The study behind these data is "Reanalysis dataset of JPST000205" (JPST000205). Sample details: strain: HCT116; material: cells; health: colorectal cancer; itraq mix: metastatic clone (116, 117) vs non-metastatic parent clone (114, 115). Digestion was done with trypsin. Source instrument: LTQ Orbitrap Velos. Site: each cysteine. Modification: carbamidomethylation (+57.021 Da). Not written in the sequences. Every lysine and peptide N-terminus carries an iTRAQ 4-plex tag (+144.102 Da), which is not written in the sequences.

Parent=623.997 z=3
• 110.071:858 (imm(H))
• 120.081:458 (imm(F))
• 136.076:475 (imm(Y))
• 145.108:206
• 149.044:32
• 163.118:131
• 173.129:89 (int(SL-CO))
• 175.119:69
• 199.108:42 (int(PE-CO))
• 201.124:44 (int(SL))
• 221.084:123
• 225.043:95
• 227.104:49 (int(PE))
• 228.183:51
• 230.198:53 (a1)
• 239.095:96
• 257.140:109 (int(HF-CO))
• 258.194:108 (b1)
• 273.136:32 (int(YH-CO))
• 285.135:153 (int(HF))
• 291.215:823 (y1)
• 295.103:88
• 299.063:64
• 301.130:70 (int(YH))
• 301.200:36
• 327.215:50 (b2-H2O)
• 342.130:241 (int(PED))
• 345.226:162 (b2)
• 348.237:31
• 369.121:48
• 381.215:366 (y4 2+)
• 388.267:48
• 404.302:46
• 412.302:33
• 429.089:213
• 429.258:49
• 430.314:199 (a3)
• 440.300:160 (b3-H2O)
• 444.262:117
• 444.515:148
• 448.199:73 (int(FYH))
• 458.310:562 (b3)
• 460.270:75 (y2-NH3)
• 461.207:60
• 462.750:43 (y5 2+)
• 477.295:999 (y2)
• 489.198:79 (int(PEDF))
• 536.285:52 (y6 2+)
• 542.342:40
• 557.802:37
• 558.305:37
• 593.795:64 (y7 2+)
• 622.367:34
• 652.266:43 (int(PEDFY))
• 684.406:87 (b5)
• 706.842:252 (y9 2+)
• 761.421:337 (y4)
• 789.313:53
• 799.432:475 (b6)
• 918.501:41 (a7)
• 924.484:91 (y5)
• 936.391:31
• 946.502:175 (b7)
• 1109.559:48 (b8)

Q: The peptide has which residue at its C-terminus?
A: Lysine (K)

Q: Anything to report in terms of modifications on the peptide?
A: Modifications to report: none.

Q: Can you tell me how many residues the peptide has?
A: Its length is 12 residues.

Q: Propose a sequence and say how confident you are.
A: LSLPEDFYHFWK [99%]

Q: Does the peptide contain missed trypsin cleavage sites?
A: Missed sites: 0.

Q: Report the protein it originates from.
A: Putative histone PARylation factor 1-like (A8MVJ9), residues 48 to 59 (other genes whose proteins hold it: 1).

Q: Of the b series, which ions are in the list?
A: b1, b2, b3, b5, b6, b7 and b8.